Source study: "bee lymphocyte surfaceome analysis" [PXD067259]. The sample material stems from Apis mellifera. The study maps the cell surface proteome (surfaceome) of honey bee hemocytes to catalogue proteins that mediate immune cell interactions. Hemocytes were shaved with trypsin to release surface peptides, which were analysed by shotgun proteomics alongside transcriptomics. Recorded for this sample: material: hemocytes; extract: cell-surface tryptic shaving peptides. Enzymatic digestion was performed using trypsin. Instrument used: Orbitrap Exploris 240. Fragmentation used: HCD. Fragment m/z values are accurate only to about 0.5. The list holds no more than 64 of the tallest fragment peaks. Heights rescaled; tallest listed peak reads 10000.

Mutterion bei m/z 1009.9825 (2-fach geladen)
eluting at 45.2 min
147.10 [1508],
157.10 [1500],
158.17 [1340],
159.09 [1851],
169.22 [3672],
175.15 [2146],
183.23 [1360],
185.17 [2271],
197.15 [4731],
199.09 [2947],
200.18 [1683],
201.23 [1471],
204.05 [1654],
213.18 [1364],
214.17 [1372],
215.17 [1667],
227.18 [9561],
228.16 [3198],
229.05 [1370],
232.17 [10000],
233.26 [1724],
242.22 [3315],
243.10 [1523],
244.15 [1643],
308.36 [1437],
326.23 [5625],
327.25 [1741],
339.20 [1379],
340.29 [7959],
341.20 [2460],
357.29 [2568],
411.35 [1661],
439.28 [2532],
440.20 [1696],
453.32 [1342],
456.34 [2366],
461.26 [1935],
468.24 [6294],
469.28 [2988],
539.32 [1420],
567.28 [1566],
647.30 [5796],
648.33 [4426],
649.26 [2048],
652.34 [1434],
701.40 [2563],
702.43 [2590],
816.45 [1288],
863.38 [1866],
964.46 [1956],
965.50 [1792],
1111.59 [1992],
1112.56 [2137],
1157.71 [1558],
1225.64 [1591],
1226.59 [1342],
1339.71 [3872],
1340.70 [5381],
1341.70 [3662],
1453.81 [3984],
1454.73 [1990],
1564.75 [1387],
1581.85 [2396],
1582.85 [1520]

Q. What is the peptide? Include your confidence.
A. VPELQINNFTTDWNDGR
Est. probability: 99%

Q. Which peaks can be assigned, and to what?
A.
m/z 157.10: y1-H2O
m/z 159.09: immonium W
m/z 169.22: a2
m/z 175.15: y1
m/z 197.15: b2
m/z 214.17: y2-H2O
m/z 215.17: y2-NH3
m/z 232.17: y2
m/z 326.23: b3
m/z 411.35: a4
m/z 439.28: b4
m/z 461.26: y4
m/z 539.32: a5
m/z 567.28: b5
m/z 647.30: y5
m/z 652.34: a6
m/z 863.38: y7
m/z 964.46: y8
m/z 1111.59: y9
m/z 1225.64: y10
m/z 1226.59: y10 M+1
m/z 1339.71: y11

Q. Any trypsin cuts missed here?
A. The peptide contains none.

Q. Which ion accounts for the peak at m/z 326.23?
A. m/z 326.23 is assigned as b3, that is, the first 3 residues (VPE), charge 1+.

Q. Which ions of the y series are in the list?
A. y1, y2, y4, y5, y7, y8, y9, y10 and y11.